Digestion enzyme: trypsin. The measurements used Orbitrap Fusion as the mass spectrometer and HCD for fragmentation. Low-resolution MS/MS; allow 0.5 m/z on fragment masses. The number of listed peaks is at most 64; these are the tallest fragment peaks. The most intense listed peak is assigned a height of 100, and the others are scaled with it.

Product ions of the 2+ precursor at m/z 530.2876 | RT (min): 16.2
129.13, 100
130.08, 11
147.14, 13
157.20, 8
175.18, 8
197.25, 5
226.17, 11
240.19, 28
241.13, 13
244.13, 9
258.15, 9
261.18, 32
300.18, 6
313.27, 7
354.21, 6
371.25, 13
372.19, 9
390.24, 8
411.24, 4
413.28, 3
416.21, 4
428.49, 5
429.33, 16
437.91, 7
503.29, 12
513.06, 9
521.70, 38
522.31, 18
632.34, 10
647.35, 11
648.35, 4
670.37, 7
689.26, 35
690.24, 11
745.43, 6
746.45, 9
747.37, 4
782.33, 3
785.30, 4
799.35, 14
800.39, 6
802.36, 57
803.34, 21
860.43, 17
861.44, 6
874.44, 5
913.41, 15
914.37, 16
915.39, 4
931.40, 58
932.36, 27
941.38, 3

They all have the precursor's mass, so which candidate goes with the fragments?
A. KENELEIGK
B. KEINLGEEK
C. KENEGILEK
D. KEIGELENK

Option: D; peptide: KEIGELENK. Tally of matched b and y ions: 7 for A, 8 for B, 6 for C and 14 for D.

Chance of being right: 0.99
Interpreted peaks:
y1-18 129.13
y1 147.14
b2-18 240.19
y2-17 244.13
b2 258.15
y2 261.18
b3-17 354.21
b3 371.25
y3 390.24
b4-17 411.24
y4 503.29
precursor-18(2+) 521.70
y5 632.34
b6 670.37
y6 689.26
y6 M+1 690.24
b7-17 782.33
y7-17 785.30
b7 799.35
b7 M+1 800.39
y7 802.36
y7 M+1 803.34
b8 913.41
y8-17 914.37
y8-17 M+1 915.39
y8 931.40
y8 M+1 932.36